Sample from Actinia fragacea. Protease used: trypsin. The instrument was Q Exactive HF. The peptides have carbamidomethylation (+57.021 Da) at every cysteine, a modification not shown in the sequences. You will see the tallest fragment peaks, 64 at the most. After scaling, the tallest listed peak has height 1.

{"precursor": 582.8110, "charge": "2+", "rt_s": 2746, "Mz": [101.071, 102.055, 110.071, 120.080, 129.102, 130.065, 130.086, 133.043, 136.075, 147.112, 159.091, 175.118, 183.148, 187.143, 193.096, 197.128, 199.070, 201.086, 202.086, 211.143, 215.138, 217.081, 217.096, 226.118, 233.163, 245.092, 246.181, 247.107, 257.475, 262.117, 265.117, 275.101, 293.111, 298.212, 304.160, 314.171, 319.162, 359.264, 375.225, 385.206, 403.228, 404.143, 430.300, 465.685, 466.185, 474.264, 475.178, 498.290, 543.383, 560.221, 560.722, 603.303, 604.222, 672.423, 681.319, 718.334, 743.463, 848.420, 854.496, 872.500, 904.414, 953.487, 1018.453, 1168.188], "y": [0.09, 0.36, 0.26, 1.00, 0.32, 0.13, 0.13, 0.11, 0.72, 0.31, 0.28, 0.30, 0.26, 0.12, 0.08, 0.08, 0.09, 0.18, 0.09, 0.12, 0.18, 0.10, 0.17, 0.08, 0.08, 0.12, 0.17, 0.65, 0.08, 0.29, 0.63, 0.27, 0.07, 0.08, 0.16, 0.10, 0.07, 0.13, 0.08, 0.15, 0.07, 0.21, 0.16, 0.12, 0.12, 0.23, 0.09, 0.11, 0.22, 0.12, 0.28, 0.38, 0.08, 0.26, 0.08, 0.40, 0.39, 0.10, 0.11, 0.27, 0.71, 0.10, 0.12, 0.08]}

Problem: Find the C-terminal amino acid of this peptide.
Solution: Lysine (K)

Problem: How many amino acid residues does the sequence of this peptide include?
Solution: Peptide length = 10 residues.

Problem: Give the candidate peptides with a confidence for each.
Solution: EYEAELALVK 99%

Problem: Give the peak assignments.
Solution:
102.06  a1
129.10  y1-H2O
130.09  y1-NH3
136.08  Y immonium
147.11  y1
246.18  y2
265.12  a2
275.10  b2-H2O
293.11  b2
298.21  int LAL
314.17  int AEL
359.26  y3
385.21  int AELA
404.14  b3-H2O
430.30  y4
475.18  b4-H2O
543.38  y5
604.22  b5-H2O
672.42  y6
743.46  y7
854.50  y8-H2O
872.50  y8

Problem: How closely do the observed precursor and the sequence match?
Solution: Referenced to the computed m/z of 582.8110, the error is 0.0 ppm.

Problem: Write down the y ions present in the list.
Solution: y1, y2, y3, y4, y5, y6, y7 and y8.

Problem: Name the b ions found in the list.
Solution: b2.

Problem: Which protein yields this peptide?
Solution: ATP synthase subunit d, mitochondrial (LOC116302693, A0A6P8ILQ7, Actinia tenebrosa), residues 114 to 123.